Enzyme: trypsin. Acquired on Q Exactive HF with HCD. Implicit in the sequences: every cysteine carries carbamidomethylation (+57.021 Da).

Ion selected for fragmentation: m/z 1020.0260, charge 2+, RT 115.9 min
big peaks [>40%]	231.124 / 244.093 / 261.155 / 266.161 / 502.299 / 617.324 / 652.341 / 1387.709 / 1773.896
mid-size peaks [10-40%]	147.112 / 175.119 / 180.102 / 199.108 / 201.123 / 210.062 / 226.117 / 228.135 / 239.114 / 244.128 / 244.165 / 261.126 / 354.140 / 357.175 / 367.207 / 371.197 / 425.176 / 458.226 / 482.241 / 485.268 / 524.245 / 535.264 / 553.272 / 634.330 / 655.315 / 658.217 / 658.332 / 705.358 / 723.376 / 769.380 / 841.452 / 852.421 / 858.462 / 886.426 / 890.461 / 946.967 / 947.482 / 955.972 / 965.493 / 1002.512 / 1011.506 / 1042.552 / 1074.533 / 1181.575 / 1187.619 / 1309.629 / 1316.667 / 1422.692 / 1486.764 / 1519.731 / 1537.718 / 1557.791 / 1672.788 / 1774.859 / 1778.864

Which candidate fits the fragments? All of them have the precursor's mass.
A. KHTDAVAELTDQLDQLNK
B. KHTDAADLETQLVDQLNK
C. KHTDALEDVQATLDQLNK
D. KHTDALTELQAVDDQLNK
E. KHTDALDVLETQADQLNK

Candidate A. Matching the b and y ions to the spectrum gives 27 for A, 17 for B, 17 for C, 15 for D and 15 for E.

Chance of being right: 0.99
Fragment matches: 147.112 y1; 228.135 LN internal; 239.114 HT internal; 244.093 DQ internal; 244.128 y2-NH3; 261.155 y2; 266.161 b2; 354.140 HTD internal; 357.175 DQL internal; 367.207 b3; 425.176 HTDA internal; 458.226 LTDQ internal; 482.241 b4; 485.268 y4-NH3; 502.299 y4; 535.264 b5-H2O; 553.272 b5; 617.324 y5; 634.330 b6-H2O; 652.341 b6; 655.315 b12 2+; 705.358 b7-H2O; 723.376 b7; 769.380 b14 2+; 841.452 y7-NH3; 852.421 b8; 858.462 y7; 946.967 b17 2+; 947.482 b9-H2O; 955.972 y17 2+; 965.493 b9; 1011.506 precursor-NH3 2+; 1074.533 y9; 1181.575 b11; 1187.619 y10; 1309.629 b12; 1316.667 y11; 1387.709 y12; 1486.764 y13; 1519.731 b14-H2O; 1557.791 y14; 1773.896 y16; 1778.864 b16